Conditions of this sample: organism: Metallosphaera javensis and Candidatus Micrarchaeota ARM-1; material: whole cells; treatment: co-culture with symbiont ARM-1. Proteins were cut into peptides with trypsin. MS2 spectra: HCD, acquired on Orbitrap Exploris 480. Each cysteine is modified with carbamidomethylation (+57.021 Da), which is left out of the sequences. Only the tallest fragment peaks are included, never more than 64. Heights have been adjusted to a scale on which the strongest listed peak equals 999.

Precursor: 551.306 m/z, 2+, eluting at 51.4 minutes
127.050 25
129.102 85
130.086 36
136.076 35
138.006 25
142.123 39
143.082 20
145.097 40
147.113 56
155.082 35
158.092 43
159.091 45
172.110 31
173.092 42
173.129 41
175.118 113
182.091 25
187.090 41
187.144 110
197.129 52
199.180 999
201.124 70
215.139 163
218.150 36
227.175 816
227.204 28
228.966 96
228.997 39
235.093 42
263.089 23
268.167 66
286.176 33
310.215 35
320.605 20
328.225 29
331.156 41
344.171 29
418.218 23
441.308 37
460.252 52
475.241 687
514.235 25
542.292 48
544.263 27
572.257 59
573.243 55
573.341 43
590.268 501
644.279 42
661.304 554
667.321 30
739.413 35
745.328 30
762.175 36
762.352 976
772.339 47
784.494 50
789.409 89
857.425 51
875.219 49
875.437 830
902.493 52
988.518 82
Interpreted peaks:
| m/z | ion |
|---|---|
| 175.12 | y1 +R |
| 418.22 | y3 +GW |
| 475.24 | y4 +G |
| 590.27 | y5 +D |
| 661.30 | y6 +A |
| 331.16 | y6^2 |
| 762.35 | y7 +T |
| 875.44 | y8 +I |
| 988.52 | y9 +L |
| 227.18 | b2 +LL |
| 441.31 | b4 +IT |
| 158.09 | y1-17 |
| 344.17 | y2-17 |
| 572.26 | y5-18 |
| 573.24 | y5-17 |
| 644.28 | y6-17 |
| 745.33 | y7-17 |
| 857.43 | y8-18 |
| 199.18 | a2 |
| 145.10 | int(TA-28) |
| 155.08 | int(TA-18) |
| 173.09 | int(TA) |
| 187.14 | int(IT-28) |
| 197.13 | int(IT-18) |
| 215.14 | int(IT) |
| 268.17 | int(ITA-18) |
| 286.18 | int(ITA) |
| 310.22 | int(LIT-18) |
| 328.23 | int(LIT) |
| 159.09 | immonium W |
What it could be:
#1 LLITADGGWR [0.99]
Modifications: none; Theoretical neutral mass: 1100.5978 Da; Matched intensity: 83%; Bonds covered: 8 of 9; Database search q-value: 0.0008; Neutral mass: 1100.597 Da; Order not shown by the fragments: G8-W9